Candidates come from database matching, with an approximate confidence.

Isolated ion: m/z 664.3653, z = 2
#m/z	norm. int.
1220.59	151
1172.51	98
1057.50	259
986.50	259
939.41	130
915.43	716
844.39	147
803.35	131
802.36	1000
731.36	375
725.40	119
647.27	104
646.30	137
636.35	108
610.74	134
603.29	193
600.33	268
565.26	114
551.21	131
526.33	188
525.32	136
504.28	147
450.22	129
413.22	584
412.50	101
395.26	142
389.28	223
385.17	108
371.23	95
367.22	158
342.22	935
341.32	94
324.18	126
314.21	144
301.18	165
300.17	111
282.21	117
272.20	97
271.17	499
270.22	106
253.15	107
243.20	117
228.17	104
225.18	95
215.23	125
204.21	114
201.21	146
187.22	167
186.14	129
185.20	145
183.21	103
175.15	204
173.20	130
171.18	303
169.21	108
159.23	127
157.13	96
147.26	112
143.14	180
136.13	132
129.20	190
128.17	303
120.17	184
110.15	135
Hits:
1. [+42.0106]-IDAALAQVDTLR (confidence 0.85)
PTMs: acetylation on the N-terminus; Monoisotopic mass: 1326.7143 Da; Precursor mass error: +1.3 ppm; Matched intensity: 59%; Neutral mass: 1326.716 Da; Order not fixed by the main ion series: T10-L11
Fragment assignments: 128.17 [a1], 157.13 [y1-H2O], 175.15 [y1], 243.20 [a2], 253.15 [b2-H2O], 270.22 [y2-H2O], 271.17 [b2], 314.21 [a3], 324.18 [b3-H2O], 342.22 [b3], 371.23 [y3-H2O], 385.17 [a4], 389.28 [y3], 395.26 [b4-H2O], 413.22 [b4], 504.28 [y4], 526.33 [b5], 603.29 [y5], 725.40 [b7], 731.36 [y6], 802.36 [y7], 803.35 [y7 13C], 915.43 [y8], 939.41 [b9], 986.50 [y9], 1057.50 [y10], 1172.51 [y11]

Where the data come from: In terms of species, the sample is from Salmonella phage SPN3US. Recorded for this sample: material: cells; medium: M9CA medium with glucose. The peptides come from proteins digested with trypsin. Instrument = Orbitrap Fusion Lumos. Fragment tolerance: 0.5 m/z.